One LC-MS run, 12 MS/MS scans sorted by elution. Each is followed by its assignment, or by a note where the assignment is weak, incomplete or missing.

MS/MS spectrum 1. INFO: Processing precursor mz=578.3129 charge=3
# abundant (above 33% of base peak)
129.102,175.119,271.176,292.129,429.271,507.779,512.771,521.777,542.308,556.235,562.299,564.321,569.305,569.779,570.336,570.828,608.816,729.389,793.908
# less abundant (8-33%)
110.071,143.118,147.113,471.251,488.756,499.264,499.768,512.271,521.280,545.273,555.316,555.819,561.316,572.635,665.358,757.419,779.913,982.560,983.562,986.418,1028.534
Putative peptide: RLLSGTESRSEIQEK
Probability: 0.90
Molecular formula: C71H125N23O27; Calculated monoisotopic mass: 1731.9115 Da; Intensity explained: 22%; Bond coverage: 5 of 14
Identified fragments: 129.102 is y1-H2O; 147.113 is y1; 488.756 is y8^2; 572.635 is precursor-NH3^3; 608.816 is b11^2; 665.358 is b12^2; 729.389 is b13^2; 757.419 is b7; 779.913 is y14-H2O^2; 793.908 is b14^2

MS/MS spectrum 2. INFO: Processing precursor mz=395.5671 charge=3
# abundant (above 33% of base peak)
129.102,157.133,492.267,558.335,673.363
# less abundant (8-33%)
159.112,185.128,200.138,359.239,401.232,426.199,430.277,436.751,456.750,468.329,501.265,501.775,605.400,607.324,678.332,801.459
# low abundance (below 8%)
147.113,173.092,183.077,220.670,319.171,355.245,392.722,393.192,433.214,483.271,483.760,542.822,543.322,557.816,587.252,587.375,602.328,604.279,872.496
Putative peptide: VRVIIGNNGSR
Probability: 0.90
Molecular formula: C49H89N19O15; Calculated monoisotopic mass: 1183.6786 Da; Intensity explained: 8%; Bond coverage: 5 of 10
Identified fragments: 319.171 is y3; 355.245 is b3; 433.214 is y4; 456.750 is y9-NH3^2; 468.329 is b4; 587.252 is y6-NH3; 604.279 is y6

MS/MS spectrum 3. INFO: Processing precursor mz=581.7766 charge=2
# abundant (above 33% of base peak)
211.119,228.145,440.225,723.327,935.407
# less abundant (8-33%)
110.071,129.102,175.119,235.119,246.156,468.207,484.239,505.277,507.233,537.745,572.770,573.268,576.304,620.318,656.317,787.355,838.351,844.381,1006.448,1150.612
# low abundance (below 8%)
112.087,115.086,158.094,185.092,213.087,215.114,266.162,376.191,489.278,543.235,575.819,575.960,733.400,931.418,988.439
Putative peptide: ARPDCIMGSGR
Probability: 0.99
Molecular formula: C45H79N17O15S2; Calculated monoisotopic mass: 1161.5383 Da; Intensity explained: 76%; Bond coverage: 9 of 10
Identified fragments: 112.087 is R-NH3 immonium; 158.094 is y1-NH3; 175.119 is y1; 185.092 is int PD-CO; 211.119 is b2-NH3; 213.087 is int PD; 215.114 is y2-NH3; 228.145 is b2; 376.191 is y4; 440.225 is b4; 468.207 is y9^2; 507.233 is y5; 537.745 is y10-NH3^2; 543.235 is b5; 572.770 is precursor-H2O^2; 573.268 is precursor-NH3^2; 620.318 is y6; 656.317 is b6; 723.327 is y7; 787.355 is b7; 838.351 is y8; 844.381 is b8; 931.418 is b9; 935.407 is y9; 988.439 is b10

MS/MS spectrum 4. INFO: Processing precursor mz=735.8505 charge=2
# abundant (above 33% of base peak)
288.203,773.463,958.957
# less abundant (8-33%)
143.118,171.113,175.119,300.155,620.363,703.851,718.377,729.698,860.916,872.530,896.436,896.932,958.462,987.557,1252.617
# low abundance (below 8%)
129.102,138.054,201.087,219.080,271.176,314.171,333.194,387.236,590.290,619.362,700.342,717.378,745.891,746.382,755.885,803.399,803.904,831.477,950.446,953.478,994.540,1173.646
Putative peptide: AM(+15.99)EEYIKGAEWK
Probability: 0.90
Molecular formula: C66H99N15O21S; Calculated monoisotopic mass: 1469.6861 Da; Intensity explained: 15%; Bond coverage: 7 of 11
Identified fragments: 129.102 is y1-H2O; 219.080 is b2; 333.194 is y2; 590.290 is y5; 700.342 is y11^2; 703.851 is precursor-CH4SO^2; 718.377 is y6; 831.477 is y7; 994.540 is y8; 1252.617 is y10

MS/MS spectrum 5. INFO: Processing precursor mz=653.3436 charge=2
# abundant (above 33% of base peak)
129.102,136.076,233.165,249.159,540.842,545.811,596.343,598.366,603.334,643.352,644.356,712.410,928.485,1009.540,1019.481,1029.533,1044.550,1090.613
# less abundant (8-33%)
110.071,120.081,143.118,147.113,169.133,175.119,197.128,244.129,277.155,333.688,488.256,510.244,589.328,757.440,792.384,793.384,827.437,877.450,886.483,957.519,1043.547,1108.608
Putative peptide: LYTTDNPNVLR
Probability: 0.99
Molecular formula: C57H92N16O19; Calculated monoisotopic mass: 1304.6725 Da; Intensity explained: 30%; Bond coverage: 6 of 10
Identified fragments: 136.076 is Y immonium; 175.119 is y1; 249.159 is a2; 277.155 is b2; 598.366 is y5; 712.410 is y6; 827.437 is y7; 928.485 is y8; 1029.533 is y9

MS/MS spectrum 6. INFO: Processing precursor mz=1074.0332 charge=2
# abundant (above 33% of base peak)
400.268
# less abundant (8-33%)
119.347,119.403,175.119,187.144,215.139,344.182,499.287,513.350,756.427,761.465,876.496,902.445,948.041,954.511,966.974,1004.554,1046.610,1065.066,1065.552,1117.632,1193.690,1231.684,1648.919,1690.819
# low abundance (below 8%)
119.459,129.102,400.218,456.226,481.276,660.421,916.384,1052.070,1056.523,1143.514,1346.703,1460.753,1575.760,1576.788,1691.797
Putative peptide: TLELDDNDNLQDTFIPKR
Probability: 0.99
Molecular formula: C92H147N25O34; Calculated monoisotopic mass: 2146.0542 Da; Intensity explained: 59%; Bond coverage: 15 of 17
Identified fragments: 175.119 is y1; 187.144 is a2; 215.139 is b2; 344.182 is b3; 400.268 is y3; 513.350 is y4; 660.421 is y5; 761.465 is y6; 876.496 is y7; 902.445 is y15^2; 916.384 is b8; 966.974 is y16^2; 1004.554 is y8; 1117.632 is y9; 1143.514 is b10; 1231.684 is y10; 1346.703 is y11; 1460.753 is y12; 1575.760 is y13; 1690.819 is y14

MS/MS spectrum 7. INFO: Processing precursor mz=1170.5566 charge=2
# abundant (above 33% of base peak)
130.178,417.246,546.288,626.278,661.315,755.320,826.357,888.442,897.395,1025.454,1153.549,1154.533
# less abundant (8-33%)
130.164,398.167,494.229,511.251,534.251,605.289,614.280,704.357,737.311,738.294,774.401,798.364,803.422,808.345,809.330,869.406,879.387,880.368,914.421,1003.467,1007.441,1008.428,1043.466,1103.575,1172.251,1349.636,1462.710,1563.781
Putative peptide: ALDGQEYTLNCTDLVVADQSGK
Probability: 0.90
Molecular formula: C98H158N26O38S; Calculated monoisotopic mass: 2339.0951 Da; Intensity explained: 10%; Bond coverage: 8 of 21
Identified fragments: 534.251 is y5; 605.289 is y6; 614.280 is b6; 704.357 is y7; 803.422 is y8; 1349.636 is y13; 1462.710 is y14; 1563.781 is y15

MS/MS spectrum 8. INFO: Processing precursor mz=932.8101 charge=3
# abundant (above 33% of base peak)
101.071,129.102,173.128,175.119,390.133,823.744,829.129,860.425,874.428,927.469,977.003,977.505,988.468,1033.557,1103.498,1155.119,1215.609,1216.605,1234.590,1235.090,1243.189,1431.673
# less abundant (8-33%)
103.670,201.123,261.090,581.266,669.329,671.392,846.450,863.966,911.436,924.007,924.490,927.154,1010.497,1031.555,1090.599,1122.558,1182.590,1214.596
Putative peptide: MEEVEIIGIKDTQKTAVTDIEMFR
Probability: 0.90
Molecular formula: C121H202N30O41S2; Calculated monoisotopic mass: 2795.4085 Da; Intensity explained: 24%; Bond coverage: 8 of 23
Identified fragments: 101.071 is Q immonium; 175.119 is y1; 261.090 is b2; 390.133 is b3; 911.436 is y7; 977.003 is y17^2; 977.505 is y17^2 isotope; 1010.497 is y8; 1033.557 is y18^2; 1182.590 is y10

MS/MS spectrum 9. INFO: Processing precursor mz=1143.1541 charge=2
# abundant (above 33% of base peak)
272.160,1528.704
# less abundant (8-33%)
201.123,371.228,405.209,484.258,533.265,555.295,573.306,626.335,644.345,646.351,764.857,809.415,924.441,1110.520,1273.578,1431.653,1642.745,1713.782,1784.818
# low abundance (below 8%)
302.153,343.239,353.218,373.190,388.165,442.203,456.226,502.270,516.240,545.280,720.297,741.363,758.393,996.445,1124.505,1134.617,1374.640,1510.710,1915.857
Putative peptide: ALLANQACSLILNGRITTTLAK
Probability: 0.60
Identified fragments: 201.123 is y2-NH3
Likely co-fragmented peptide: SIAVMAANPGTYWDYIQGGSGK, 2+, precursor 1143.55. Ions: 272.160 is b3; 371.228 is b4; 405.209 is y5; 502.270 is b5; 533.265 is y6; 573.306 is b6; 644.345 is b7; 646.351 is y7; 809.415 is y8; 924.441 is y9; 1110.520 is y10; 1273.578 is y11; 1374.640 is y12; 1431.653 is y13; 1528.704 is y14; 1642.745 is y15; 1713.782 is y16; 1784.818 is y17; 1915.857 is y18

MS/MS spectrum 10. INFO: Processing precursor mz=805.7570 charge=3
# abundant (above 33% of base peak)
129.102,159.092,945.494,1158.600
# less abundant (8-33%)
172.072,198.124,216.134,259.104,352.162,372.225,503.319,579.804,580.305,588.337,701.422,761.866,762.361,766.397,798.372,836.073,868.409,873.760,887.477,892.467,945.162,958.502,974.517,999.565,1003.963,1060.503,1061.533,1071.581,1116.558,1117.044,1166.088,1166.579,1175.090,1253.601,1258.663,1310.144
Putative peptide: SGNPVFLKDIWPSSGEIAEAVAK
Probability: 0.45
Could also be: SGNPVFLKDLWPSSGEIAEAVAK (confidence 0.45)
Mass alone cannot separate the I and L versions.
Identified fragments under the best match: 129.102 is y1-H2O; 159.092 is W immonium; 259.104 is b3; 579.804 is y12^2; 580.305 is y12^2 isotope; 588.337 is y6; 701.422 is y7; 887.477 is y9; 958.502 is b9; 974.517 is y10; 1071.581 is b10; 1158.600 is y12

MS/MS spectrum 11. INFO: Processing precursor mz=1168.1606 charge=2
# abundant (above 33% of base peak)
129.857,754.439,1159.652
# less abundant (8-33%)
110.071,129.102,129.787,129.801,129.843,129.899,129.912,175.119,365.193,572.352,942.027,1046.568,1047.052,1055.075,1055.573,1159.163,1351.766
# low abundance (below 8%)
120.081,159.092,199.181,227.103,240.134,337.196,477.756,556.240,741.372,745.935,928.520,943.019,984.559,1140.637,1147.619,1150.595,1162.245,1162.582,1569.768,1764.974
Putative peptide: LIPEFIDRPNVLGIGEIGLNR
Probability: 0.90
Molecular formula: C106H175N29O30; Calculated monoisotopic mass: 2334.3060 Da; Intensity explained: 47%; Bond coverage: 7 of 20
Identified fragments: 120.081 is F immonium; 175.119 is y1; 199.181 is a2; 227.103 is int PE; 572.352 is y5; 754.439 is y14^2; 928.520 is y9; 942.027 is y17^2; 984.559 is b8; 1046.568 is y19-NH3^2; 1055.075 is y19^2; 1055.573 is y19^2 isotope; 1159.163 is precursor-H2O^2; 1159.652 is precursor-NH3^2; 1351.766 is y13

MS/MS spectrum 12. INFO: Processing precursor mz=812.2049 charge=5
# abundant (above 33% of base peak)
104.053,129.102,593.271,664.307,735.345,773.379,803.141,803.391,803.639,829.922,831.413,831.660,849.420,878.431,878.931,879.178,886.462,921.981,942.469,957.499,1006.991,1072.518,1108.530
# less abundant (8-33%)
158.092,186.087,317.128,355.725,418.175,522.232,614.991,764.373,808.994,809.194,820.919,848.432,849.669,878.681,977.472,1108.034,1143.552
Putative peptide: NAMTKPPARYNEATLLAAMEGAGKLVHDEELAAAMSER
Probability: 0.90
Molecular formula: C172H282N50O57S3; Calculated monoisotopic mass: 4055.9867 Da; Intensity explained: 66%; Bond coverage: 17 of 37
Identified fragments: 104.053 is M immonium; 158.092 is a2; 186.087 is b2; 317.128 is b3; 418.175 is b4; 522.232 is y4; 593.271 is y5; 614.991 is b17^3; 664.307 is y6; 735.345 is y7; 764.373 is b14-H2O^2; 773.379 is b14^2; 820.919 is b15-H2O^2; 829.922 is b15^2; 848.432 is y8; 878.431 is y16^2; 886.462 is b16^2; 921.981 is b17^2; 942.469 is y18^2; 957.499 is b18^2; 977.472 is y9; 1006.991 is y19^2; 1072.518 is y20^2; 1108.034 is y21^2; 1108.530 is y21^2 isotope; 1143.552 is y22^2

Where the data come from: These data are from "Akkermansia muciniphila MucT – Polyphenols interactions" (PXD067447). The sample analysed here came from Akkermansia muciniphila ATCC BAA-835. The sample: strain: MucT (ATCC BAA-835); material: cells; medium: basal medium; treatment: vehicle control; time: 21 h. enzyme=trypsin. The peptide ions were fragmented by HCD; the mass spectrometer was Orbitrap Exploris 480.